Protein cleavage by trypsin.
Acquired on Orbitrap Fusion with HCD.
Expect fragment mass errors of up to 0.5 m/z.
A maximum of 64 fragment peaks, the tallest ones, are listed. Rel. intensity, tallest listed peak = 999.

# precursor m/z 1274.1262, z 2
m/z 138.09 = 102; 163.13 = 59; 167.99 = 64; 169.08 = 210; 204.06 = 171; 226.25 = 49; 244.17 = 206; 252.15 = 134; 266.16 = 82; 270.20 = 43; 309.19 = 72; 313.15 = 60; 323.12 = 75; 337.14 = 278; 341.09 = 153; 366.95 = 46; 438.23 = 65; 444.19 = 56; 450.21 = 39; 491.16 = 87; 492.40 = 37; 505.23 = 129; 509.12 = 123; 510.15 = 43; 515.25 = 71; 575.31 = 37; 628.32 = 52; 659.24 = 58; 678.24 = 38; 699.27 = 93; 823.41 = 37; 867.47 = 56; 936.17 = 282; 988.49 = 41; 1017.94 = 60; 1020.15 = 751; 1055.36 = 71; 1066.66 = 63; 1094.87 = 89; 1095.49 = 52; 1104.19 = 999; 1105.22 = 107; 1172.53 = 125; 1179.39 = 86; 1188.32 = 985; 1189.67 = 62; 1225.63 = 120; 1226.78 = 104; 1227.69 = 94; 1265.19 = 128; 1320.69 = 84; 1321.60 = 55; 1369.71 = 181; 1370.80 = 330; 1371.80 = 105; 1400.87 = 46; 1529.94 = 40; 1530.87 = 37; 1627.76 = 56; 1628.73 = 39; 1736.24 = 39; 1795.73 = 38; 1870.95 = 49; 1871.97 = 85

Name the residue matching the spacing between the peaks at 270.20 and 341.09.
Gap of 70.89 observed, consistent with residue mass 71.04 for alanine (A).

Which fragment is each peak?
y21^2 at 1104.19 | y23^2 at 1188.32 | y19^2 at 1020.15 | y17^2 at 936.17 | y2 at 244.17 | b4 at 341.09 | b3-H2O at 252.15 | parent-H2O^2 at 1265.19 | y11 at 1172.53 | b6 at 509.12 | y7 at 699.27 | y21-H2O^2 at 1094.87 | b6-H2O at 491.16 | b4-H2O at 323.12 | y20^2 at 1055.36 | y5 at 515.25 | b5 at 438.23 | a4 at 313.15 | b8-H2O at 659.24 | y4 at 444.19 | y15-NH3 at 1627.76 | y6 at 628.32 | y2-H2O at 226.25 | y17 at 1870.95 | y13 at 1400.87 | b3 at 270.20 | b6 13C at 510.15 | y14 at 1529.94 | y15-NH3 13C at 1628.73 | y14 13C at 1530.87

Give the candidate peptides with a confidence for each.
ATPAPAPAPEDELDESEKALAAEPK, very high

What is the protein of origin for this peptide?
p47 (Q5XH49), residues 261 to 285 (not unique: other genes encoding it, 2).

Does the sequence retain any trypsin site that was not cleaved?
1, C-terminal to K18.